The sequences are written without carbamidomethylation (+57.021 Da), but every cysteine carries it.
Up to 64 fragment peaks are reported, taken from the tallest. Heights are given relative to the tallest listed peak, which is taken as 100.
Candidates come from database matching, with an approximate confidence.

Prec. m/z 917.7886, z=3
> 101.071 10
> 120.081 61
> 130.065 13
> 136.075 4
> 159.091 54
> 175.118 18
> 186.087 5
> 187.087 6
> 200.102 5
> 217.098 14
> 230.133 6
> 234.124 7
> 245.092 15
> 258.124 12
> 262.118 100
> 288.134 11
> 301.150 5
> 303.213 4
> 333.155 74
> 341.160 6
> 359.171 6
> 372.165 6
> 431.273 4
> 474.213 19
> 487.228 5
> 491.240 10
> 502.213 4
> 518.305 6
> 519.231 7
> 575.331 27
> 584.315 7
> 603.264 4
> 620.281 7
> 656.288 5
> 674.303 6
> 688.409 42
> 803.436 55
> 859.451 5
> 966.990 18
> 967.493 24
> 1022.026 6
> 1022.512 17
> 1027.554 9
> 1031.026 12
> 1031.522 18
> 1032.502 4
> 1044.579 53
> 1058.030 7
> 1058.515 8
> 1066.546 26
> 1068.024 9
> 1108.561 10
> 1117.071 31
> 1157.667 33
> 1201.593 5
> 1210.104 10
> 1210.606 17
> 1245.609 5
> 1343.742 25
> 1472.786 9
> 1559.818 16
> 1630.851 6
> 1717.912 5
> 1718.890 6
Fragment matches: 175.118 is y1 | 303.213 is y2 | 431.273 is y3 | 518.305 is y4 | 575.331 is y5 | 688.409 is y6 | 803.436 is y7 | 1044.579 is y9 | 1157.667 is y10 | 1343.742 is y11 | 1472.786 is y12 | 1559.818 is y13 | 1630.851 is y14 | 859.451 is y15²⁺ | 966.990 is y17²⁺ | 1031.026 is y18²⁺ | 1066.546 is y19²⁺ | 1117.071 is y20²⁺ | 1210.104 is y21²⁺ | 1245.609 is y22²⁺ | 262.118 is b2 | 333.155 is b3 | 519.231 is b4 | 620.281 is b5 | 1027.554 is y9-NH3 | 1022.026 is y18-H2O²⁺ | 1022.512 is y18-NH3²⁺ | 1058.030 is y19-NH3²⁺ | 1108.561 is y20-NH3²⁺ | 1201.593 is y21-NH3²⁺ | 245.092 is b2-NH3 | 502.213 is b4-NH3 | 234.124 is a2 | 491.240 is a4 | 186.087 is int. NA | 200.102 is int. AQ | 258.124 is int. AW | 288.134 is int. WT | 301.150 is int. TAQ | 341.160 is int. AWT-H2O | 359.171 is int. AWT | 372.165 is int. NAW | 487.228 is int. WTAQ | 101.071 is immonium Q | 120.081 is immonium F | 159.091 is immonium W | 967.493 is y17²⁺ M+1 | 1031.522 is y18²⁺ M+1 | 1210.606 is y21²⁺ M+1
Call: FNAWTAQTNSASEWLQIDLGSQKR, probability 0.99
PTMs: none
Calculated mass: 2750.3412 Da
Precursor error: +1.0 ppm
Matched intensity: 89%
Order not fixed by the main ion series: F1-N2, T8-N9, Q16-I17

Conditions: The sample was digested using trypsin. The measurements were made on Orbitrap Exploris 480.